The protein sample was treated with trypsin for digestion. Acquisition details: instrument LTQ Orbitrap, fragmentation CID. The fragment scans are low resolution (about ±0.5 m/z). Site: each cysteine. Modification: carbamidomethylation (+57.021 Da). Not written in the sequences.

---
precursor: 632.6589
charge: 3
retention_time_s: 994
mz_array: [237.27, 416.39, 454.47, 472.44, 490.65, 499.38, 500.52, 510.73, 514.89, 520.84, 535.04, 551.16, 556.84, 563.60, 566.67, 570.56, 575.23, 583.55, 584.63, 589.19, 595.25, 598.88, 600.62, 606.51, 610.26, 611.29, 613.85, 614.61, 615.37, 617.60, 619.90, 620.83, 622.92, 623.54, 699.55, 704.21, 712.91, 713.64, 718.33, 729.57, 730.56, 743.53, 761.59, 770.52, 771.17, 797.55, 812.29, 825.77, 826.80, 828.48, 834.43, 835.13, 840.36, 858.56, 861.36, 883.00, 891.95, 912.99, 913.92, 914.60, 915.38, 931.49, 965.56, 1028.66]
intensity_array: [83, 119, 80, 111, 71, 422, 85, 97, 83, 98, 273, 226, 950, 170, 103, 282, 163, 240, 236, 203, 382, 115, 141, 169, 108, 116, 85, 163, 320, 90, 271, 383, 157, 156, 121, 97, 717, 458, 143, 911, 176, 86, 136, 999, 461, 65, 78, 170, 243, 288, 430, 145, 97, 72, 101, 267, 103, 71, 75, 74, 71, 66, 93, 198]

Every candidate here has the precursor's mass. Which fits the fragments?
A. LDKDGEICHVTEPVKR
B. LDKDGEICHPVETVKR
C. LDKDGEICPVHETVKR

A = LDKDGEICHVTEPVKR.

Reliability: 0.99
Matched peaks: 499.38 = y4, 729.57 = y6, 828.48 = y7, 965.56 = y8, 563.60 = y9++, 619.90 = y10++, 712.91 = y12++, 770.52 = y13++, 834.43 = y14++, 556.84 = y14+++, 891.95 = y15++, 595.25 = y15+++, 472.44 = b4, 931.49 = b8, 535.04 = b9++, 699.55 = b12++, 797.55 = b14++, 861.36 = b15++, 500.52 = y4 M+1, 730.56 = y6 M+1